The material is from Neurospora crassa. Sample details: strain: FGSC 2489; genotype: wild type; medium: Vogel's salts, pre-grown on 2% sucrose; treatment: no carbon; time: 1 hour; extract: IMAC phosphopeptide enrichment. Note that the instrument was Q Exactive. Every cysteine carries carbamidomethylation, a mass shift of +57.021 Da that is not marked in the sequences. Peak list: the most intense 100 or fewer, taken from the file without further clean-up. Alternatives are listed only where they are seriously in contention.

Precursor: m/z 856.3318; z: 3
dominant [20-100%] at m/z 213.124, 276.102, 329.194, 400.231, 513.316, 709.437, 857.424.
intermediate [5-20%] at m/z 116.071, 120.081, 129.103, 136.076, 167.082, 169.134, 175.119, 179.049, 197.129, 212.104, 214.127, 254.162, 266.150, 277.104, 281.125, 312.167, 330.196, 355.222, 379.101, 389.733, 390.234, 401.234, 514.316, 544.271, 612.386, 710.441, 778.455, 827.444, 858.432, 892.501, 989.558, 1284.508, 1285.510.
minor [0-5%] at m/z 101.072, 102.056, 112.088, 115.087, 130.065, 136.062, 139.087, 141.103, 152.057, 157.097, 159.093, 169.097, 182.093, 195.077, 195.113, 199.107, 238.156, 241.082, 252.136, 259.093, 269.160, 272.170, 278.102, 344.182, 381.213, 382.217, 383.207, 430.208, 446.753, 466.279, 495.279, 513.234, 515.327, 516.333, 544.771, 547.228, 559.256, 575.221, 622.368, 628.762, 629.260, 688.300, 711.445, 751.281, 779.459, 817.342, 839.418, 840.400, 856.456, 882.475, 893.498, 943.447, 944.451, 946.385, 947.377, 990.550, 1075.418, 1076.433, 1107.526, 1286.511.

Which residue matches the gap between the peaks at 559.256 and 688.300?
With a residue mass of 129.043, glutamate (E) matches the gap of 129.044.

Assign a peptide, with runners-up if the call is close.
KWDEEEEES[+79.9663]S[+79.9663]APNS[+79.9663]PVLAPGR
Confidence in the match: 99%

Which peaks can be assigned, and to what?
329.194 y3+ | 400.231 y4+ | 513.316 y5+ | 709.437 y7+ | 175.119 y1+ | 169.134 PV-CO internal | 389.733 y8-H3PO4++ | 214.127 y2-H2O+ | 212.104 PN internal | 710.441 y7+ isotope | 544.271 y10++ | 312.167 y3-NH3+ | 197.129 PV internal | 778.455 y8-H3PO4+ | 514.316 y5+ isotope | 379.101 PNS[+79.9663] internal | 390.234 y8-H3PO4++ isotope | 401.234 y4+ isotope | 330.196 y3+ isotope | 612.386 y6+ | 892.501 y9-H3PO4+ | 989.558 y10-H3PO4+ | 355.222 y7++ | 102.056 immonium E | 990.550 y10-H3PO4+ isotope | 169.097 AP internal | 544.771 y10++ isotope | 241.082 EE-H2O internal | 946.385 b7+ | 259.093 EE internal | 893.498 y9-H3PO4+ isotope | 495.279 y10-H3PO4++ | 817.342 b6+ | 1075.418 b8+ | 515.327 y5+ 2nd isotope | 430.208 b3+ | 779.459 y8-H3PO4+ isotope | 688.300 b5+ | 383.207 y4-NH3+ | 159.093 immonium W | 1076.433 b8+ isotope | 446.753 y9-H3PO4++ | 382.217 y4-H2O+ | 947.377 b7+ isotope | 575.221 PNS[+79.9663]PV internal | 516.333 y5+ 3rd isotope | 711.445 y7+ 2nd isotope | 141.103 AP-CO internal | 559.256 b4+ | 112.088 immonium R-NH3

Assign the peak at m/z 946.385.
The identity of the m/z 946.385 peak is b7+: the first 7 residues (KWDEEEE), charge 1+.

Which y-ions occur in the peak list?
y1, y3, y4, y5, y6, y7 and y10.

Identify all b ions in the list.
b3, b4, b5, b6, b7 and b8.

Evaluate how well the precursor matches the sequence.
Against the calculated m/z of 856.3307, the error is +1.3 ppm.